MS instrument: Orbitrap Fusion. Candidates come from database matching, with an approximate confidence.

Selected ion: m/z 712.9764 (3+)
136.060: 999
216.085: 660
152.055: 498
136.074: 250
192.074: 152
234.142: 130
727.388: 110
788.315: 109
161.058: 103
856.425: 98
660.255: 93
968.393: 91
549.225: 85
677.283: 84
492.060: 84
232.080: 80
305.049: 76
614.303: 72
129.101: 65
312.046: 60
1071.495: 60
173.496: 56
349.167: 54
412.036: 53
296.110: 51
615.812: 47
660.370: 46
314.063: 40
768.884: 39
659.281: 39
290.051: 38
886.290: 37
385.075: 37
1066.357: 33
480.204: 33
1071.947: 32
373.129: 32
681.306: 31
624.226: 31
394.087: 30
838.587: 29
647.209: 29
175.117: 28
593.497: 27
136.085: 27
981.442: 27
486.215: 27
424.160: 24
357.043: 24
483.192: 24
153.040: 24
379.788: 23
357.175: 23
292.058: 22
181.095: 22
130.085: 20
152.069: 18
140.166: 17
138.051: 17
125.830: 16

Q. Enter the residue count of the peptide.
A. 17 residues.

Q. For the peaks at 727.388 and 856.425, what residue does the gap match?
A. Gap: 129.037 | Match: glutamate (E) | Residue mass: 129.043

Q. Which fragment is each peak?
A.
234.142,y2 +SK
349.167,y3 +D
480.204,y4 +M
647.209,y5 +S(ph)
1066.357,y8 +YQQ
614.303,b5
727.388,b6 +L
856.425,b7 +E
1071.495,b9 +SQ
129.101,y1-H2O
130.085,y1-NH3
549.225,y5-H3PO4
677.283,y6-H3PO4
886.290,y7-NH3
968.393,y8-H3PO4
357.175,int. INE
373.129,int. NEE
486.215,int. INEE
136.074,imm(Y)

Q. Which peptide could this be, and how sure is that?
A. KINEELESQYQQS(ph)MDSK (0.99)

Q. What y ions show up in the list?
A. y2, y3, y4, y5 and y8.